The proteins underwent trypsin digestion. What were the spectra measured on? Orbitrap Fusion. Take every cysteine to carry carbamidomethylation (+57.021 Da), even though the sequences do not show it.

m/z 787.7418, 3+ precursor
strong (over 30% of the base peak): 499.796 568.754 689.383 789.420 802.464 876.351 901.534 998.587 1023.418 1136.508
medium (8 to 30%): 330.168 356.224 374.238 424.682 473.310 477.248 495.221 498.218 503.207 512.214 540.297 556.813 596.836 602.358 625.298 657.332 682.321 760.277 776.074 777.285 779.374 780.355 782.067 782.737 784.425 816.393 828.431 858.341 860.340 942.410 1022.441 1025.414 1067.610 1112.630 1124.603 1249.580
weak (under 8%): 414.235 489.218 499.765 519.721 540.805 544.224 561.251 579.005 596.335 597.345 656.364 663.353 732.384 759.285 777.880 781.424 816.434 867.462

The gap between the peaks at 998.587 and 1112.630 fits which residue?
The gap amounts to 114.043; the matching residue is asparagine (N) at residue mass 114.043.

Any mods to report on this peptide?
Yes. Mods: deamidation on N2.

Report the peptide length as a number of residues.
It has 20 residues.

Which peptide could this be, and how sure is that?
MN(deam)HYETVFILNPVLSEVQVK
Confidence in the match: very likely

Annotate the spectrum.
ion	m/z
internal-ETV	330.168
y3	374.238
y4	473.310
y9++	499.796
b8-H2O++	503.207
b8++	512.214
y10++	556.813
b9++	568.754
y5	602.358
b10++	625.298
b11++	682.321
y6	689.383
b6-H2O	759.285
b6	777.285
p-NH3+++	782.067
y7	802.464
b7-H2O	858.341
b7	876.351
y8	901.534
y9	998.587
b8	1023.418
y10	1112.630
b9	1136.508
b10	1249.580